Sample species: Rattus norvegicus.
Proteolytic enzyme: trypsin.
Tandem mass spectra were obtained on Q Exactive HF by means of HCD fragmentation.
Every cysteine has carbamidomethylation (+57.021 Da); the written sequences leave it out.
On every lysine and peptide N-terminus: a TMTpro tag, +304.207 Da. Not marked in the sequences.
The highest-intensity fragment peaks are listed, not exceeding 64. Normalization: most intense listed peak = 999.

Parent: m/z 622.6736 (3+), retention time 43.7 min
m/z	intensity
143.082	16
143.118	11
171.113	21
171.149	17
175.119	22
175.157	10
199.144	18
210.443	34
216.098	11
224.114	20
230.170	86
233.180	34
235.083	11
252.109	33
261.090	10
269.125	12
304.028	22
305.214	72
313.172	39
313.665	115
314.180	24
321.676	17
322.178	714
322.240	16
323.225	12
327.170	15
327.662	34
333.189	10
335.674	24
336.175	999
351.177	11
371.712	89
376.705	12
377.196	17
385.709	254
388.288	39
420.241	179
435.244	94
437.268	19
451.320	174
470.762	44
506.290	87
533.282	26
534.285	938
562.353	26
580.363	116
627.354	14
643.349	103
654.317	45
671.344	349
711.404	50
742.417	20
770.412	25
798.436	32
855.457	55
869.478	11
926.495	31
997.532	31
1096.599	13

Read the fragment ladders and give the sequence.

The precursor sits at m/z 622.6736 with charge 3+, so the neutral mass is 1864.999 Da.

From the C-terminus, the y series, with water plus one proton (19.018) as its origin:
y1 451.320: +432.302 = K(+304.21)
y2 580.363: +129.043 = E
y3 711.404: +131.041 = M
y4 798.436: +87.032 = S
y5 855.457: +57.021 = G
y6 926.495: +71.038 = A
y7 997.532: +71.037 = A
y8 1096.599: +99.067 = V
Last y -> MH+ (whole peptide): 769.41 = a gap of unknown composition

The b-ion series, read from the N-terminus, with a start of 1.007 (one proton):
b1 420.241: +419.234 = D with the terminal +304.21
b2 534.285: +114.044 = N
b3 671.344: +137.059 = H
b4 770.412: +99.068 = V
b5 869.478: +99.066 = V

The matching peptide is DNHVVAAGSMEK; 1864.996 Da is its calculated mass.

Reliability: secure
Ions assigned: y1+ (451.320), y2+ (580.363), y3+ (711.404), y4+ (798.436), y5+ (855.457), y6+ (926.495), y7+ (997.532), y8+ (1096.599), b1+ (420.241), b2+ (534.285), b3+ (671.344), b3++ (336.175), b4+ (770.412), b4++ (385.709), b5+ (869.478), b5++ (435.244), b6++ (470.762), y2-H2O+ (562.353), b3-NH3+ (654.317), b3-H2O++ (327.170), b3-NH3++ (327.662), b4-H2O++ (376.705), b4-NH3++ (377.196), a3+ (643.349), a4+ (742.417), int. AA (143.082), int. VA-CO (143.118), int. VA (171.113), int. VV-CO (171.149), int. VV (199.144), int. AGS (216.098), int. NH-CO (224.114), int. NH (252.109), int. ME (261.090), int. NHV (351.177), tag ion (305.214)